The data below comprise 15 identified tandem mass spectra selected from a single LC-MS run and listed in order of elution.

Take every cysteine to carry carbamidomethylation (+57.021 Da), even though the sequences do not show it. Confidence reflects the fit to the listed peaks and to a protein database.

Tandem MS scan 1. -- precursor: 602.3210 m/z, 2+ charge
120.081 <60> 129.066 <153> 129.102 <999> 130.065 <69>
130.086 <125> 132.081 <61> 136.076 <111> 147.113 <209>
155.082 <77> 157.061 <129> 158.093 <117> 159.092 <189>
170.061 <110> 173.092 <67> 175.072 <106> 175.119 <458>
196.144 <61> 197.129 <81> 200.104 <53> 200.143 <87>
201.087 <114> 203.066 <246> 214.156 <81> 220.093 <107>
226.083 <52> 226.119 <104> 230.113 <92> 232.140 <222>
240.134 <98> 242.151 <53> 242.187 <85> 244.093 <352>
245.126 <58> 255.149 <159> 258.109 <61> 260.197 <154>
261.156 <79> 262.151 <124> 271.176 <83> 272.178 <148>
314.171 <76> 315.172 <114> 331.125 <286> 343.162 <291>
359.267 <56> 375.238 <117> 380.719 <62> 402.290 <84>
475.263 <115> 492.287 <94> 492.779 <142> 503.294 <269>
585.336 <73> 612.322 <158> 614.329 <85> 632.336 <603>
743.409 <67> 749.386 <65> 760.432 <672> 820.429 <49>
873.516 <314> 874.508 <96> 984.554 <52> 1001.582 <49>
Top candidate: SDQLKEQLSR 99%
Calculated monoisotopic mass: 1202.6255 Da
Protein's organism: Treponema denticola
Annotated peaks:
y1 175.119
y2 262.151
y3 375.238
y4 503.294
y5 632.336
y6 760.432
y6++ 380.719
y7 873.516
y8 1001.582
b2 203.066
b3 331.125
y1-NH3 158.093
y2-NH3 245.126
y5-H2O 614.329
y6-NH3 743.409
y8-NH3 984.554
y8-H2O++ 492.287
y8-NH3++ 492.779
a2 175.072
internal QL-CO 214.156
internal EQ-CO 230.113
internal QL 242.151
internal LK 242.187
internal DQ 244.093
internal EQ 258.109

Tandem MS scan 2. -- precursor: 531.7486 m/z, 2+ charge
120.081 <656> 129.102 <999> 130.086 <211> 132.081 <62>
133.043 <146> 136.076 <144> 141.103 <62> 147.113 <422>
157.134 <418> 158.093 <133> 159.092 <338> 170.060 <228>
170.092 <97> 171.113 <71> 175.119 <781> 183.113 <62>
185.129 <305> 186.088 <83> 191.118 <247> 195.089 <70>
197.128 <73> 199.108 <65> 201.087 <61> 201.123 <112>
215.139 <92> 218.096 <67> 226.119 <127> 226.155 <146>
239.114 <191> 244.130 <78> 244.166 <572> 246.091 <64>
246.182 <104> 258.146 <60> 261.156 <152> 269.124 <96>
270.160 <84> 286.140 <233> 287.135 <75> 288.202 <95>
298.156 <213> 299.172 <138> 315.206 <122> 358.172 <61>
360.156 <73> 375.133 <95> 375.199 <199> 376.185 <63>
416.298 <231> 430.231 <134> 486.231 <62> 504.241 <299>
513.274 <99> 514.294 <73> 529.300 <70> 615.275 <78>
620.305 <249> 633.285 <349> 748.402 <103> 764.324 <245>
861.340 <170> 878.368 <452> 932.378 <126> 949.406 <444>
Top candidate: IANMEEAER 99%
Calculated monoisotopic mass: 1061.4812 Da
Protein's organism: Treponema denticola
Annotated peaks:
y1 175.119
y3 375.199
y4 504.241
y5 633.285
y6 764.324
y7 878.368
y8 949.406
b2 185.129
b3 299.172
y1-NH3 158.093
y2-NH3 287.135
y3-NH3 358.172
y4-H2O 486.231
y5-H2O 615.275
y7-NH3 861.340
y8-NH3 932.378
a2 157.134
internal NME 375.133

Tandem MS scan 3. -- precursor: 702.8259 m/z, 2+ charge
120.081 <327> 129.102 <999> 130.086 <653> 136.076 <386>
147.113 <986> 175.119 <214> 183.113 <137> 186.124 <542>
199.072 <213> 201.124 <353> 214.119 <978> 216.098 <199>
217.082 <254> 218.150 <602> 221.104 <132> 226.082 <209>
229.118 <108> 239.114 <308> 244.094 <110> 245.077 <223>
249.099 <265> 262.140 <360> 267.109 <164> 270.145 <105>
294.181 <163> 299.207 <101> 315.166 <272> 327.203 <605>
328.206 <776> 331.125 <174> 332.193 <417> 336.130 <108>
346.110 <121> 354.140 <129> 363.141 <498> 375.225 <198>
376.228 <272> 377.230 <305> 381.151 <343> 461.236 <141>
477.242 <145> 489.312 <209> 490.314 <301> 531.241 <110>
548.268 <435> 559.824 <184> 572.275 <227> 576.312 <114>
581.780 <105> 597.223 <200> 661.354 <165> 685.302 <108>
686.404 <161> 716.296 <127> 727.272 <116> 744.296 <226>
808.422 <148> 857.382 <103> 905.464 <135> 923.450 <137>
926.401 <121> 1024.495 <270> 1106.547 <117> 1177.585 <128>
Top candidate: NEHTDFISENAK 99%
Calculated monoisotopic mass: 1403.6317 Da
Protein's organism: Treponema denticola
Annotated peaks:
y1 147.113
y2 218.150
y3 332.193
y4 461.236
y5 548.268
y6 661.354
y7 808.422
y8 923.450
y9 1024.495
b2 244.094
b3 381.151
b5 597.223
b6 744.296
b7 857.382
y1-H2O 129.102
y1-NH3 130.086
y2-NH3 201.124
y3-NH3 315.166
y5-NH3 531.241
y10-H2O++ 572.275
b2-H2O 226.082
b3-H2O 363.141
b6-NH3 727.272
b8-H2O 926.401
a2 216.098
a6 716.296
internal TD-H2O 199.072
internal TD 217.082
internal HT-H2O 221.104
internal HT 239.114
internal EH-H2O 249.099
internal EH 267.109
internal SEN 331.125
internal HTD-H2O 336.130
internal HTD 354.140
imm. F 120.081
Another precursor seems to contribute: EVASNSELVQSSR, charge 2, m/z 703.35; its peaks: y1 175.119, b2 229.118, y4 477.242, y5 576.312, y8 905.464, y10 1106.547, y11 1177.585

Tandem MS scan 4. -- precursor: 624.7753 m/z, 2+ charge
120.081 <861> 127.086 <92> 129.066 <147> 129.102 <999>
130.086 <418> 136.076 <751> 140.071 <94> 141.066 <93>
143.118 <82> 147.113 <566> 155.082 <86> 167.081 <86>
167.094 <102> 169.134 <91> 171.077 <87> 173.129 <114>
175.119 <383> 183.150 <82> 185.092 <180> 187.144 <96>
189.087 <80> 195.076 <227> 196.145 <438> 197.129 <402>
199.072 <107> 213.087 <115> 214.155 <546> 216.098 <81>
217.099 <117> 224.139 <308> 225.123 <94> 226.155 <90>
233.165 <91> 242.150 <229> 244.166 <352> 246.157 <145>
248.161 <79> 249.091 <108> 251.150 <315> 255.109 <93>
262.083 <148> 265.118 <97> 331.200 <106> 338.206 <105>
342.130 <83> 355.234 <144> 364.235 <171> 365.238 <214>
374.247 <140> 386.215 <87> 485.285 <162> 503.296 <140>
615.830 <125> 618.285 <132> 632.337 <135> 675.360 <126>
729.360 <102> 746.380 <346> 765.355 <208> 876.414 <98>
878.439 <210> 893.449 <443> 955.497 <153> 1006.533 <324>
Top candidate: M(ox)EETYFTSPK 90%
Calculated monoisotopic mass: 1247.5380 Da
Protein's organism: Treponema denticola
Annotated peaks:
y1 147.113
y2 244.166
y3 331.200
y1-H2O 129.102
y1-NH3 130.086
y2-H2O 226.155
b2-CH4SO 213.087
b3-CH4SO 342.130
a2 249.091
imm. F 120.081
imm. Y 136.076
Another precursor seems to contribute: QLLFNEEARK, charge 2, m/z 624.34; its peaks: b2 242.150, b3 355.234, y4 503.296, y5 632.337, y6 746.380, y7 893.449, y8 1006.533

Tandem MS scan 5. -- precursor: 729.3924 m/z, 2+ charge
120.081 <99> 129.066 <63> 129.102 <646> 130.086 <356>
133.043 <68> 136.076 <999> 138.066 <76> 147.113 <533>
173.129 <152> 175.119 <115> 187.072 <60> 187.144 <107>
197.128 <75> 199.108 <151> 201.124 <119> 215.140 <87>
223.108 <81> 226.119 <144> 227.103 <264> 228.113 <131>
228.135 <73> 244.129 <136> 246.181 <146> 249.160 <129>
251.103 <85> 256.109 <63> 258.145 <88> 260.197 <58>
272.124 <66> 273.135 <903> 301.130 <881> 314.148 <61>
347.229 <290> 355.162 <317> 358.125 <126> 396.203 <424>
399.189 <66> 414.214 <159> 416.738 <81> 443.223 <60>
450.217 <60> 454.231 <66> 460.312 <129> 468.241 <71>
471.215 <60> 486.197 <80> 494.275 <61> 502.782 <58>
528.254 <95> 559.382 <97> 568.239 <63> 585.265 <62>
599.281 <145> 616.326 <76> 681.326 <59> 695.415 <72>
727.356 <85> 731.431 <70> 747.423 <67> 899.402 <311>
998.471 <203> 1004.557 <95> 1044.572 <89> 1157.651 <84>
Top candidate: HYINAQGDVITVK 99%
Calculated monoisotopic mass: 1456.7674 Da
Protein's organism: Treponema denticola
Annotated peaks:
y1 147.113
y2 246.181
y3 347.229
y4 460.312
y5 559.382
y7 731.431
y10 1044.572
y11 1157.651
b2 301.130
b3 414.214
b4 528.254
b6 727.356
b8 899.402
b9 998.471
y1-H2O 129.102
y1-NH3 130.086
b3-H2O 396.203
a2 273.135
internal TV-CO 173.129
internal IT-CO 187.144
internal IT-H2O 197.128
internal TV 201.124
internal IT 215.140
internal IN 228.135
internal GDV 272.124
internal NAQ 314.148
imm. Y 136.076

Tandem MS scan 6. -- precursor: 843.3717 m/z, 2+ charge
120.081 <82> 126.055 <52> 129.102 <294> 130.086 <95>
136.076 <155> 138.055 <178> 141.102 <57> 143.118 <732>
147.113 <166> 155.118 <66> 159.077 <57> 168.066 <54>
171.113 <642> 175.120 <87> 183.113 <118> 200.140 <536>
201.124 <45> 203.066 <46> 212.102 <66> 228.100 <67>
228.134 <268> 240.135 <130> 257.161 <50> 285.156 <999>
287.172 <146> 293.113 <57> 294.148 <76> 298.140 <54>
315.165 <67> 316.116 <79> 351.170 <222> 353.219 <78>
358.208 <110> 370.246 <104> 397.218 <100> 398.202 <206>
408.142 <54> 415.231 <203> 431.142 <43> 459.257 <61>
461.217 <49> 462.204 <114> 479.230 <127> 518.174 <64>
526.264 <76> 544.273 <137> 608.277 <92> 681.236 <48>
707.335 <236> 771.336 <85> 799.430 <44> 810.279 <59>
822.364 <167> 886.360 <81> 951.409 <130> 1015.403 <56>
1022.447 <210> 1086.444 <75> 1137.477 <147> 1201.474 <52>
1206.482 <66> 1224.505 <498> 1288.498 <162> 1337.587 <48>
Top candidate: GLNISDAEDYEQGM(ox)K 99%
Calculated monoisotopic mass: 1684.7250 Da
Protein's organism: Treponema denticola
Annotated peaks:
y1 147.113
y2 294.148
y3 351.170
y4 479.230
y5 608.277
y6 771.336
y7 886.360
y8 1015.403
y9 1086.444
y10 1201.474
y11 1288.498
b2 171.113
b3 285.156
y1-H2O 129.102
y1-NH3 130.086
y3-CH4SO 287.172
y4-CH4SO 415.231
y4-H2O 461.217
y4-NH3 462.204
y5-CH4SO 544.273
y6-CH4SO 707.335
y7-CH4SO 822.364
y8-CH4SO 951.409
y9-CH4SO 1022.447
y10-CH4SO 1137.477
y11-CH4SO 1224.505
y12-CH4SO 1337.587
a2 143.118
a3 257.161
internal IS-H2O 183.113
internal LN-CO 200.140
internal IS 201.124
internal SD 203.066
internal LN 228.134
internal YE 293.113
internal NIS 315.165
internal DAE 316.116
internal EDY 408.142
internal DAED 431.142
imm. Y 136.076

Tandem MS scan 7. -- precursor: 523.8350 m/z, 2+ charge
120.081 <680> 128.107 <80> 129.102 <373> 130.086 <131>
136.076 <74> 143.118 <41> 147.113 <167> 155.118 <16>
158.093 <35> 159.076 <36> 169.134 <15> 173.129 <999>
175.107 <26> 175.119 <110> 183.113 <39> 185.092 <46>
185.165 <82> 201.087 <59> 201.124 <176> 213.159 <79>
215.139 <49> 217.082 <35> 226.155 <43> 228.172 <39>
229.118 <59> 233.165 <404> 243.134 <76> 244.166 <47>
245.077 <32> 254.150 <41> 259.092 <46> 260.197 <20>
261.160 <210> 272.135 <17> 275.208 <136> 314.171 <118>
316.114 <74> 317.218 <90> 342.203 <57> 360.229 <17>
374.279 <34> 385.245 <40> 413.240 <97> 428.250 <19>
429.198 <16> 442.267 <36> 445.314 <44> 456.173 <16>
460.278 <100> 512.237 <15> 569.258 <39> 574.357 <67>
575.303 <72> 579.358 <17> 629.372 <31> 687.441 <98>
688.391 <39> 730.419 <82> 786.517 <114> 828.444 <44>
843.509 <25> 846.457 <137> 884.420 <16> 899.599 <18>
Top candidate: FLVLEAVKK 99%
Calculated monoisotopic mass: 1045.6536 Da
Protein's organism: Treponema denticola
Annotated peaks:
y1 147.113
y2 275.208
y3 374.279
y4 445.314
y5 574.357
y6 687.441
y7 786.517
y8 899.599
b2 261.160
b3 360.229
y1-H2O 129.102
y1-NH3 130.086
y7-NH3++ 385.245
b8-NH3++ 442.267
a2 233.165
internal LEA 314.171
internal VLE 342.203
internal VLEA 413.240
internal EAVK 428.250
imm. F 120.081

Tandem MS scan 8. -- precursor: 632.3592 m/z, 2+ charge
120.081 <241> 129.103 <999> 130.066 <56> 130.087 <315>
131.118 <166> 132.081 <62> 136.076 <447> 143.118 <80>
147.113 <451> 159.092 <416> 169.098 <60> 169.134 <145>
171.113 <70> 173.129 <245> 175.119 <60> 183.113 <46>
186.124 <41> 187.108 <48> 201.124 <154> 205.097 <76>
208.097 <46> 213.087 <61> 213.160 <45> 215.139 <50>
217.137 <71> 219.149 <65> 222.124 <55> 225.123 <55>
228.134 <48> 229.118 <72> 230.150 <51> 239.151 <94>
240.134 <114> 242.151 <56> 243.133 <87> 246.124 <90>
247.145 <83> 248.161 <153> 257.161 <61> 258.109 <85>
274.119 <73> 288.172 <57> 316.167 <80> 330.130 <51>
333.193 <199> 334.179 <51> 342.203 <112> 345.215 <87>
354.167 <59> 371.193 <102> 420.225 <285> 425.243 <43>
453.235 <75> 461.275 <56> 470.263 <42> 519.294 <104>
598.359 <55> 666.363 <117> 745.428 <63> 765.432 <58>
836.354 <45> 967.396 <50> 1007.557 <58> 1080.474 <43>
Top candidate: KQELVFVSWK 99%
Calculated monoisotopic mass: 1262.7023 Da
Protein's organism: Treponema denticola
Annotated peaks:
y1 147.113
y2 333.193
y3 420.225
y4 519.294
y5 666.363
y6 765.432
y8 1007.557
b2 257.161
b5 598.359
b6 745.428
y1-H2O 129.103
y1-NH3 130.087
y2-NH3 316.167
b2-H2O 239.151
b2-NH3 240.134
internal FVS 334.179
internal ELV 342.203
internal QEL 371.193
internal QELV 470.263
imm. F 120.081
imm. W 159.092

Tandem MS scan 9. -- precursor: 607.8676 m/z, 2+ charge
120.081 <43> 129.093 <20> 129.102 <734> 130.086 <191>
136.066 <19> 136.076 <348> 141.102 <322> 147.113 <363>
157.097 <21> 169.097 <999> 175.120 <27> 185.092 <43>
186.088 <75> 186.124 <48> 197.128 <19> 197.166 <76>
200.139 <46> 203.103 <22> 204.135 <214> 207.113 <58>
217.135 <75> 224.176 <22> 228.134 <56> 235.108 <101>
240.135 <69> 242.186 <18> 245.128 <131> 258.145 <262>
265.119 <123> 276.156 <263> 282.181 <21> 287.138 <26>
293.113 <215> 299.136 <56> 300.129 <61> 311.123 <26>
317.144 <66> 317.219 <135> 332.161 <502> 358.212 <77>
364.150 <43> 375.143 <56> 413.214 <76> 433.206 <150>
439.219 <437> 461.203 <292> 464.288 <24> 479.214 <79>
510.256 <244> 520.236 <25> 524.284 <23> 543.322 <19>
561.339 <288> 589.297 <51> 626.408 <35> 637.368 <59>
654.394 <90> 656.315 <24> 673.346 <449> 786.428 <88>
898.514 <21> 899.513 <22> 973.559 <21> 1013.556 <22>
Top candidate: KINANIPFLGK 99%
Calculated monoisotopic mass: 1213.7183 Da
Protein's organism: Treponema denticola
Annotated peaks:
y1 147.113
y2 204.135
y3 317.219
y4 464.288
y5 561.339
y9 973.559
b2 242.186
b6 654.394
b8 898.514
y1-H2O 129.102
y1-NH3 130.086
y2-H2O 186.124
b2-H2O 224.176
b5-NH3 524.284
b6-NH3 637.368
imm. F 120.081
Another precursor seems to contribute: TTNLLPAICGR, charge 2, m/z 608.33; its peaks: y1 175.120, b2 203.103, b3 317.144, y6 673.346, y7 786.428, y8 899.513, y9 1013.556

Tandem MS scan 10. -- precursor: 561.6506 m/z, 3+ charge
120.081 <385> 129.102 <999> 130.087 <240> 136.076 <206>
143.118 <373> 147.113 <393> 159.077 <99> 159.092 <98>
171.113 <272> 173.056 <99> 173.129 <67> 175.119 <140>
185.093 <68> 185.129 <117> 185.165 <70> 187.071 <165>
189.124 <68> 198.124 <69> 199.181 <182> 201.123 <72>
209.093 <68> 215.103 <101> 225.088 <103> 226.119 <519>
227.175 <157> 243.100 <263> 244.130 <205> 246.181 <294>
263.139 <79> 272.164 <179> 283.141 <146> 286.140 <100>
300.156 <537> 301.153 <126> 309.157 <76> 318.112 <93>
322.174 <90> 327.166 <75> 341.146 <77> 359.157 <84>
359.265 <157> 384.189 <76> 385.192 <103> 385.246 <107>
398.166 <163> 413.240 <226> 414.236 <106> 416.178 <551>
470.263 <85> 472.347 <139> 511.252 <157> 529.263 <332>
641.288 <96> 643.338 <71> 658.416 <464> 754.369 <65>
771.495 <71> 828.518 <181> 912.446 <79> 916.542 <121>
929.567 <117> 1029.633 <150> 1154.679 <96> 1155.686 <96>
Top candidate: IGDKDPQTGIGELLVK 99%
Calculated monoisotopic mass: 1681.9251 Da
Protein's organism: Treponema denticola
Annotated peaks:
y1 147.113
y2 246.181
y3 359.265
y4 472.347
y6 658.416
y7 771.495
y8 828.518
y9 929.567
y11 1154.679
b2 171.113
b3 286.140
b4 414.236
b5 529.263
b7 754.369
b9 912.446
y1-H2O 129.102
y1-NH3 130.087
b5-H2O 511.252
a2 143.118
internal IGE 300.156
internal GDK 301.153
internal PQT-H2O 309.157
internal PQT 327.166
internal DPQ 341.146
internal DKD 359.157
internal PQTG 384.189
internal IGEL 413.240
internal GDKD 416.178
y11 iso1 1155.686

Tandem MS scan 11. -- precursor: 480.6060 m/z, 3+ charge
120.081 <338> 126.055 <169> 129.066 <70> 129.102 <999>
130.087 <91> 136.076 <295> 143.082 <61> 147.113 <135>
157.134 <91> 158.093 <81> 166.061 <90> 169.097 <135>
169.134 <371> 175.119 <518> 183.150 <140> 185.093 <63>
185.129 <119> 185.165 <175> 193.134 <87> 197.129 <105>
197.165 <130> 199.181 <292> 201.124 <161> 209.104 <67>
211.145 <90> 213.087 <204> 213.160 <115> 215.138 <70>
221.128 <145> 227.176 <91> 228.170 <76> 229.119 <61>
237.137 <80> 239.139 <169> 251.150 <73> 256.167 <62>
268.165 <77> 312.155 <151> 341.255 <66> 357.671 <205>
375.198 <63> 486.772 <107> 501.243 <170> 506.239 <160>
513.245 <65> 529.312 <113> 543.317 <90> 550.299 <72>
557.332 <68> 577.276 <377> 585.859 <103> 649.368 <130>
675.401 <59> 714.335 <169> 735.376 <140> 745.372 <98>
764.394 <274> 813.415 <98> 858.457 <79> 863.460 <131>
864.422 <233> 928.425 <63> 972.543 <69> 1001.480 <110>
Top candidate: ILVIHENEIFGR 90%
Calculated monoisotopic mass: 1438.7932 Da
Protein's organism: Treponema denticola
Annotated peaks:
y1 175.119
y6 735.376
y7 864.422
y8 1001.480
y8++ 501.243
b2 227.176
y1-NH3 158.093
a2 199.181
imm. F 120.081

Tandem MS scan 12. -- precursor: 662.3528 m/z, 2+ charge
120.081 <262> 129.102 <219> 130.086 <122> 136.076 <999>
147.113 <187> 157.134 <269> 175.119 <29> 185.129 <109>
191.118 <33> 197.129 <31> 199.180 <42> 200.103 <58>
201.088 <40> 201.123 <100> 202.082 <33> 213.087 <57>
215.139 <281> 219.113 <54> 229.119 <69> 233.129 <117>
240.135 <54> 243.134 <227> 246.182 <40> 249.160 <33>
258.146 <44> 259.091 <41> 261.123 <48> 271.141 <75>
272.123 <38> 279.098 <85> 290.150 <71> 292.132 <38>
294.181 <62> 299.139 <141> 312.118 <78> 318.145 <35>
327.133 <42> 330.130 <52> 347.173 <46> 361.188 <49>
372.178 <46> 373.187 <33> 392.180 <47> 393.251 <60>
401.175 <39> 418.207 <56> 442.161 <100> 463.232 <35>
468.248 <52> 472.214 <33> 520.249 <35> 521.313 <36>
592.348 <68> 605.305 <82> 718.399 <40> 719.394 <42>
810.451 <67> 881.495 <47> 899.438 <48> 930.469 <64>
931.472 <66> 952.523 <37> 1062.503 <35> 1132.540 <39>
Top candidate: IEEAAFAAQFVK 99%
Calculated monoisotopic mass: 1322.6871 Da
Protein's organism: Treponema denticola
Annotated peaks:
y1 147.113
y2 246.182
y3 393.251
y4 521.313
y5 592.348
y7 810.451
y8 881.495
y9 952.523
b2 243.134
b3 372.178
y1-H2O 129.102
y1-NH3 130.086
y9-NH3++ 468.248
a2 215.139
internal AAQ 271.141
internal EAA 272.123
internal AAF 290.150
internal EEA-H2O 312.118
internal EEA 330.130
internal AQF 347.173
internal AAFA 361.188
internal FAAQ 418.207
imm. F 120.081

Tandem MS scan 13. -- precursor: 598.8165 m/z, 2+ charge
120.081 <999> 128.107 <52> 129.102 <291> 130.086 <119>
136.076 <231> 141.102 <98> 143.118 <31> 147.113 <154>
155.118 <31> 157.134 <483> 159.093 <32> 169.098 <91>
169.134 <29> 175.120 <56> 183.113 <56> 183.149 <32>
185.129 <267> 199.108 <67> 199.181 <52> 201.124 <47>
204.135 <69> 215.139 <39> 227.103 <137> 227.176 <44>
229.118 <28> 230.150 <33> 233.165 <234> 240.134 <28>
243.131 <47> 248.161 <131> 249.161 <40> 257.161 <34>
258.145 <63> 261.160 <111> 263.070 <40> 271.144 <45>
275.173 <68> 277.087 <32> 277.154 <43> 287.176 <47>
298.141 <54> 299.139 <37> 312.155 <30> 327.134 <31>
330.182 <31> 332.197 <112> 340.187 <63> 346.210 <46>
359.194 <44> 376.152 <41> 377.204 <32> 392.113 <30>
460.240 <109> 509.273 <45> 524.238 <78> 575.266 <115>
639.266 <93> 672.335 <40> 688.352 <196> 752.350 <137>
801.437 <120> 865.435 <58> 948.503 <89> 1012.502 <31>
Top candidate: ALFLLDM(ox)ETK 99%
Calculated monoisotopic mass: 1195.6159 Da
Protein's organism: Treponema denticola
Annotated peaks:
y1 147.113
y2 248.161
y3 377.204
y4 524.238
y5 639.266
y6 752.350
y7 865.435
y8 1012.502
b2 185.129
b3 332.197
y1-H2O 129.102
y1-NH3 130.086
y2-H2O 230.150
y3-H2O 359.194
y4-CH4SO 460.240
y5-CH4SO 575.266
y6-CH4SO 688.352
y7-CH4SO 801.437
y8-CH4SO 948.503
a2 157.134
internal LL-CO 199.181
internal LD-CO 201.124
internal LL 227.176
internal LD 229.118
internal LF-CO 233.165
internal LF 261.160
internal DM(ox) 263.070
internal M(ox)E 277.087
internal LDM(ox) 376.152
internal DM(ox)E 392.113
imm. F 120.081

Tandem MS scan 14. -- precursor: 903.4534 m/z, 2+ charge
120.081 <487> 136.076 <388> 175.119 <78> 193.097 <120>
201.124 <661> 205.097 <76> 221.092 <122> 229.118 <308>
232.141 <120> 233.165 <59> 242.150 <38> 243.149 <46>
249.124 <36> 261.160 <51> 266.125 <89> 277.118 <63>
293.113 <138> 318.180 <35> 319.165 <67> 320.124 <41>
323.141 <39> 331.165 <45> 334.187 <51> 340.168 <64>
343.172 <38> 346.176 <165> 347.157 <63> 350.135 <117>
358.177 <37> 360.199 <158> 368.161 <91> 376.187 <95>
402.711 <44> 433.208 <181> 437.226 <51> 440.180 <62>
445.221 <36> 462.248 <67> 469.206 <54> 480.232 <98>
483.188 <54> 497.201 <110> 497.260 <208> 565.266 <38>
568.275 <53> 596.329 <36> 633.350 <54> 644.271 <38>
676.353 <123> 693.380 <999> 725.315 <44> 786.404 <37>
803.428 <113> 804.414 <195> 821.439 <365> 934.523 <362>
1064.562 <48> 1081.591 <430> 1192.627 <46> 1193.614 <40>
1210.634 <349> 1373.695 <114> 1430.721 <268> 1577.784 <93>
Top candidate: DIFGYEFIQPVHQGR 99%
Calculated monoisotopic mass: 1804.8897 Da
Protein's organism: Treponema denticola
Annotated peaks:
y1 175.119
y2 232.141
y3 360.199
y4 497.260
y5 596.329
y6 693.380
y7 821.439
y8 934.523
y9 1081.591
y10 1210.634
y11 1373.695
y12 1430.721
y13 1577.784
b2 229.118
b3 376.187
b4 433.208
b6 725.315
y3-NH3 343.172
y4-NH3 480.232
y6-NH3 676.353
y7-NH3 804.414
y7-NH3++ 402.711
y9-NH3 1064.562
y10-H2O 1192.627
y10-NH3 1193.614
b3-H2O 358.177
a2 201.124
internal GY-CO 193.097
internal FG 205.097
internal GY 221.092
internal IF-CO 233.165
internal IQ 242.150
internal EF-CO 249.124
internal IF 261.160
internal HQ 266.125
internal EF 277.118
internal YE 293.113
internal IFG 318.180
internal PVH 334.187
internal GYE 350.135
internal FGY 368.161
internal YEF 440.180
internal QPVH 462.248
internal FGYE 497.201
imm. F 120.081
imm. Y 136.076

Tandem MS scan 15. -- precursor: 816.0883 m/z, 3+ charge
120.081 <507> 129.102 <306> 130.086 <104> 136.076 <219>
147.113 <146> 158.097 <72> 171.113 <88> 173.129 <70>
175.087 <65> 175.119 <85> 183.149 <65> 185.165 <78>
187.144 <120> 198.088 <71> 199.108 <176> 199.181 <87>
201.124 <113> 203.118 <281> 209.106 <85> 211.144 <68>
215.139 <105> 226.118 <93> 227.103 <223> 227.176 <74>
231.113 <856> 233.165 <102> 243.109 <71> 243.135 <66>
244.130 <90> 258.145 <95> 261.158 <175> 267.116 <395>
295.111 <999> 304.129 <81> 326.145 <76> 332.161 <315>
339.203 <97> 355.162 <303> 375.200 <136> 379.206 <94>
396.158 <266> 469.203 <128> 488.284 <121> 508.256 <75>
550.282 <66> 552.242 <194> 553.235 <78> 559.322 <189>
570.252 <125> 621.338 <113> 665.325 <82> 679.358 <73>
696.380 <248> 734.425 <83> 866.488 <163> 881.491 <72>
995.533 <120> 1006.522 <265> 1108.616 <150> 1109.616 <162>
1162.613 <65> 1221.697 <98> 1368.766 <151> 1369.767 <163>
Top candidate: M(ox)FTPEQNTIFILEGIHALNNK 99%
Calculated monoisotopic mass: 2445.2362 Da
Protein's organism: Treponema denticola
Annotated peaks:
y1 147.113
y2 261.158
y3 375.200
y4 488.284
y5 559.322
y6 696.380
y8 866.488
y9 995.533
y10 1108.616
y11 1221.697
y12 1368.766
b2 295.111
b3 396.158
y1-H2O 129.102
y1-NH3 130.086
y2-NH3 244.130
y6-NH3 679.358
b2-CH4SO 231.113
b3-CH4SO 332.161
a2 267.116
internal PEQ 355.162
internal PEQN 469.203
internal PEQNT 570.252
imm. F 120.081
y10 iso1 1109.616
y12 iso1 1369.767

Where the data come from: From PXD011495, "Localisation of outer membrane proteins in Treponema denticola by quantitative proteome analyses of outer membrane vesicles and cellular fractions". This sample is of Treponema denticola ATCC 35405 origin. Conditions of this sample: strain: ATCC 35405. Proteolytic enzyme: trypsin. Mass spectrometer Q Exactive, fragmentation HCD.